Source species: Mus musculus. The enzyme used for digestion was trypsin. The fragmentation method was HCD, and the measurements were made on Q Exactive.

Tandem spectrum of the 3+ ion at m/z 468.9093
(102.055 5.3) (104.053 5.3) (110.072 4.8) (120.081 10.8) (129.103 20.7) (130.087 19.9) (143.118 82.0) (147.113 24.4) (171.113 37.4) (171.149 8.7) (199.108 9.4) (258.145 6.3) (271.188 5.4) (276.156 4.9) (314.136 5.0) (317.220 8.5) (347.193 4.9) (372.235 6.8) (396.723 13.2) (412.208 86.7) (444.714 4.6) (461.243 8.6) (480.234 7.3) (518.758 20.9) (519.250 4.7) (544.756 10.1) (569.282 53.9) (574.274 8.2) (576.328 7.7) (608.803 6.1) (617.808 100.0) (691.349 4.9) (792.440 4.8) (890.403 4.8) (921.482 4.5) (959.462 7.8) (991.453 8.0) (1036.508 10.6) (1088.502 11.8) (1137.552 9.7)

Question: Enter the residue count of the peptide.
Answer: 13 amino acid residues.

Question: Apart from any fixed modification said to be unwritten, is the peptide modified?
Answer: No modification to report.

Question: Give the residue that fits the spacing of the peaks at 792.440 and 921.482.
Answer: gap=129.042; residue=glutamate (E); residue mass=129.043

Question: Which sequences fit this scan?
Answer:
* AVPTDEARAFAEK, 99%

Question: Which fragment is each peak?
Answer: [(147.11, "y1"), (276.16, "y2"), (347.19, "y3"), (792.44, "y7"), (396.72, "y7(2+)"), (921.48, "y8"), (461.24, "y8(2+)"), (1036.51, "y9"), (518.76, "y9(2+)"), (1137.55, "y10"), (569.28, "y10(2+)"), (617.81, "y11(2+)"), (412.21, "y11(3+)"), (171.11, "b2"), (129.10, "y1-H2O"), (130.09, "y1-NH3"), (258.15, "y2-H2O"), (608.80, "y11-H2O(2+)"), (143.12, "a2"), (199.11, "internal-PT"), (314.14, "internal-PTD"), (102.06, "imm E"), (120.08, "imm F")]